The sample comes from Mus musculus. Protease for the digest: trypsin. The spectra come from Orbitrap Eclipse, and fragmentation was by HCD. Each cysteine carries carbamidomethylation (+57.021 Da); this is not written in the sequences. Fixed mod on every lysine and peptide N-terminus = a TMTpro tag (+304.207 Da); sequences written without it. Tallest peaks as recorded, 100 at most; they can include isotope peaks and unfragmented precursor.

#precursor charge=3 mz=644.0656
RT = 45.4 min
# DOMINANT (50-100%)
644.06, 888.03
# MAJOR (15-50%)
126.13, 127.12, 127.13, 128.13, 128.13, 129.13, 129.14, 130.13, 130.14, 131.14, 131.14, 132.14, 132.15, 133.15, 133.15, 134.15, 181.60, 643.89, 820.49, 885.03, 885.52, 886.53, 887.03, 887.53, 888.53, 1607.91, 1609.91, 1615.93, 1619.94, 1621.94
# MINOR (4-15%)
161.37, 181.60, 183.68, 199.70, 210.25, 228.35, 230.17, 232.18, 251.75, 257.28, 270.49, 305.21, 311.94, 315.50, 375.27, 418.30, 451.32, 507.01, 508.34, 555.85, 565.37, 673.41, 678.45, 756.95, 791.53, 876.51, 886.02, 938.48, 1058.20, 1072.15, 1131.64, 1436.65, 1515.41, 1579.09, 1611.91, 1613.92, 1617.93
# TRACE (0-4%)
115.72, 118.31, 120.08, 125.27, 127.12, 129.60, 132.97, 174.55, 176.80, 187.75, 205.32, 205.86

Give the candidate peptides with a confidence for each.
LFLIYRPNTGK
ID confidence: confident, 99%

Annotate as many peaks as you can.
120.08: immonium F; 126.13: reporter; 127.12: reporter; 127.12: reporter; 127.13: reporter; 128.13: reporter; 128.13: reporter; 129.13: reporter; 129.14: reporter; 130.13: reporter; 130.14: reporter; 131.14: reporter; 131.14: reporter; 132.14: reporter; 132.15: reporter; 133.15: reporter; 133.15: reporter; 134.15: reporter; 305.21: whole tag; 418.30: b1+; 451.32: y1+; 508.34: y2+; 555.85: b6++; 565.37: b2+; 644.06: p+++; 678.45: b3+; 756.95: y10++; 791.53: b4+; 820.49: y5+

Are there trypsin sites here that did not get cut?
No.

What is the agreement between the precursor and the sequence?
The computed m/z is 644.0638; the error is therefore +2.7 ppm.

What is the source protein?
Protein strawberry notch homolog 1 (Sbno1, Q689Z5), residues 1227 to 1237.